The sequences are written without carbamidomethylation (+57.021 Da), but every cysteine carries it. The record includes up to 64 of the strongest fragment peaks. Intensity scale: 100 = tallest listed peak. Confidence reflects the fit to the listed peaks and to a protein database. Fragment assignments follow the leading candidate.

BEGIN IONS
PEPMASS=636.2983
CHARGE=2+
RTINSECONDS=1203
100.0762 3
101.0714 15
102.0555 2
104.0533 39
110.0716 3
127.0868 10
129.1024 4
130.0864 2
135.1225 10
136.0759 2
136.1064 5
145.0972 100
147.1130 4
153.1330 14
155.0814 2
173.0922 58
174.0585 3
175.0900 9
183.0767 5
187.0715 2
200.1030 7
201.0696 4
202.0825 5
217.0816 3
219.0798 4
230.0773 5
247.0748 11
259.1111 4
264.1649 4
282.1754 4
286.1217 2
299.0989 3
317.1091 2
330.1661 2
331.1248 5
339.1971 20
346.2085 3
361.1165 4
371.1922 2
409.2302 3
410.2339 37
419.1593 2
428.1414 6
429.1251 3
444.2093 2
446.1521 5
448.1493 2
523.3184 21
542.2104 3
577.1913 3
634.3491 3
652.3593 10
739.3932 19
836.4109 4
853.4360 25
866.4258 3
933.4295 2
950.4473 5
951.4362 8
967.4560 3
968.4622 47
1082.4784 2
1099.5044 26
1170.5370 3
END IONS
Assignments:
a2 145.0972
b2 173.0922
y9 968.4622
imm M 104.0533
y4 410.2339
y10 1099.5044
y8 853.4360
y5 523.3184
y3 339.1971
y7 739.3932
y1 153.1330
int. MD 247.0748
y1-H2O 135.1225
y6 652.3593
y9-NH3 951.4362
y1-NH3 136.1064
int. DNSE 446.1521
int. NS 202.0825
int. DN 230.0773
y9-H2O 950.4473
int. NSE 331.1248
int. MD-CO 219.0798
y8-NH3 836.4109
y2 282.1754
y2-H2O 264.1649
int. MDN 361.1165
int. SE 217.0816
y6-H2O 634.3491
y11 1170.5370
int. DNS-H2O 299.0989
b4 419.1593
imm E 102.0555
int. MDNS 448.1493
int. NSEI 444.2093
b3-H2O 286.1217
int. SEI 330.1661
int. EIAG 371.1922
int. DNS 317.1091
y10-NH3 1082.4784
int. GE 187.0715
b2-H2O 155.0814
Top candidate: TAMDNSEIAGEK(+6.02) (99%)
Backbone bonds with an ion: 11 of 11
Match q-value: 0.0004
From protein: MICOS complex subunit Mic60 (Immt, Q8CAQ8)
Species: Mus musculus
Precursor neutral mass: 1270.582 Da

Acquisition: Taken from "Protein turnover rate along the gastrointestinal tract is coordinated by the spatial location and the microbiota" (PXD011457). The sample material stems from Mus musculus. Experimental condition: treatment: germ-free. The peptides result from digestion with trypsin. Fragmented using HCD.